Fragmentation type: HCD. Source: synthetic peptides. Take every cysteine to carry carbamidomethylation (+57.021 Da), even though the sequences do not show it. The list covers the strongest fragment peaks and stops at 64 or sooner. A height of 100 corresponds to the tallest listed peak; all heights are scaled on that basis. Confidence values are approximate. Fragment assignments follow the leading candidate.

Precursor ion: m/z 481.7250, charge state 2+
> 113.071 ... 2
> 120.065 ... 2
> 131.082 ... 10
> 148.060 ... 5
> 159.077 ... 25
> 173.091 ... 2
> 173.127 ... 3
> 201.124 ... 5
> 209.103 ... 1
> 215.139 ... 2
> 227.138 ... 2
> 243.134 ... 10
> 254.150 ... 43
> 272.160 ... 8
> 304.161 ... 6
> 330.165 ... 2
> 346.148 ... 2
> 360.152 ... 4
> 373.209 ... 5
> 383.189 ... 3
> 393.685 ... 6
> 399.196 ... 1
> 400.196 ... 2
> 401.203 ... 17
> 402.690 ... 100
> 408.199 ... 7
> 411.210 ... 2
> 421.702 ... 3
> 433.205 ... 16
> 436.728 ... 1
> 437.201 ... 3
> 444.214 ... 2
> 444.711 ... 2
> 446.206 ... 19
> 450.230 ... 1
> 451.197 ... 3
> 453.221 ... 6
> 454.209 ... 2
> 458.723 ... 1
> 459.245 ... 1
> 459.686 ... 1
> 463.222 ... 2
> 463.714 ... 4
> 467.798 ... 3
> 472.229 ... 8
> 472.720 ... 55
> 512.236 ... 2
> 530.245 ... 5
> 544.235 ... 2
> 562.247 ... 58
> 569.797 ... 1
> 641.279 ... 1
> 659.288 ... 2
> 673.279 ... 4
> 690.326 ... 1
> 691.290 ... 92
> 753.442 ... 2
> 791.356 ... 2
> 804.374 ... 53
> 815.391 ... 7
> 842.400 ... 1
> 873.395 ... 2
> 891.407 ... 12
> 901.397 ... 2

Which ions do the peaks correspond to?
131.08 -> a2, 148.06 -> y1, 159.08 -> b2, 173.13 -> int. SL-CO, 201.12 -> int. SL, 215.14 -> int. LE-CO, 243.13 -> int. LE, 254.15 -> b3-H2O, 272.16 -> b3, 304.16 -> y2, 330.17 -> int. SLE, 346.15 -> y5++, 373.21 -> a4, 383.19 -> b4-H2O, 393.69 -> y6-H2O++, 399.20 -> b7-H2O++, 401.20 -> b4, 402.69 -> y6++, 408.20 -> b7++, 433.21 -> y3, 437.20 -> y7-H2O++, 446.21 -> y7++, 472.72 -> precursor-H2O++, 512.24 -> b5-H2O, 530.25 -> b5, 544.24 -> y4-H2O, 562.25 -> y4, 641.28 -> b6-H2O, 659.29 -> b6, 673.28 -> y5-H2O, 691.29 -> y5, 804.37 -> y6, 815.39 -> b7, 873.40 -> y7-H2O, 891.41 -> y7

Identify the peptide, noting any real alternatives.
ASLEEERE
Match confidence: secure
Other possibilities: none

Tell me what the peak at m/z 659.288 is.
Peak m/z 659.288 -> b6: the first 6 residues (ASLEEE), charge 1+.